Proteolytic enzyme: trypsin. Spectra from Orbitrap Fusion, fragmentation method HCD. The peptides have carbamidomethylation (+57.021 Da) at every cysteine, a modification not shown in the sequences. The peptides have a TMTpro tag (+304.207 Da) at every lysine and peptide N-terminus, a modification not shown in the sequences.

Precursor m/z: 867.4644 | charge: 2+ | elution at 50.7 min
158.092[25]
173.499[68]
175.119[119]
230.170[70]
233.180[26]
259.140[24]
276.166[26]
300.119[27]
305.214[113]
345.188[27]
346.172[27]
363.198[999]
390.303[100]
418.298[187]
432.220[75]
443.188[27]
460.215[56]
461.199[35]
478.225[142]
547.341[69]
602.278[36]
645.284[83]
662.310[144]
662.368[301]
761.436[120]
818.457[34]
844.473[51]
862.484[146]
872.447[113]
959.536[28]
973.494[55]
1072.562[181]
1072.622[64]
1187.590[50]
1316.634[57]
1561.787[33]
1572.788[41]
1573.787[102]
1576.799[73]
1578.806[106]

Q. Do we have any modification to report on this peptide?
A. No, none.

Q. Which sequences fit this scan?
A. IEDVTPIPSDSTR
Match confidence: confident, 99%
Runners-up: -

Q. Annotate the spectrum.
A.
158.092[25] [y1-NH3+]
173.499[68] [?]
175.119[119] [y1+]
230.170[70] [?]
233.180[26] [?]
259.140[24] [y2-NH3+]
276.166[26] [y2+]
300.119[27] [internal-PSD]
305.214[113] [whole tag]
345.188[27] [y3-H2O+]
346.172[27] [y3-NH3+]
363.198[999] [y3+]
390.303[100] [a1+]
418.298[187] [b1+]
432.220[75] [?]
443.188[27] [?]
460.215[56] [y4-H2O+]
461.199[35] [y4-NH3+]
478.225[142] [y4+]
547.341[69] [b2+]
602.278[36] [?]
645.284[83] [y6-NH3+]
662.310[144] [y6+]
662.368[301] [b3+]
761.436[120] [b4+]
818.457[34] [?]
844.473[51] [b5-H2O+]
862.484[146] [b5+]
872.447[113] [y8+]
959.536[28] [b6+]
973.494[55] [y9+]
1072.562[181] [y10+]
1072.622[64] [b7+]
1187.590[50] [y11+]
1316.634[57] [y12+]
1561.787[33] [?]
1572.788[41] [?]
1573.787[102] [?]
1576.799[73] [?]
1578.806[106] [?]

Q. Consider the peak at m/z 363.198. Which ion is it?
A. The m/z 363.198 peak is y3+, meaning the last 3 residues (STR), charge 1+.

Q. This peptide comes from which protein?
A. Small ribosomal subunit protein uS11 (Rps14, P13471), residues 129 to 141.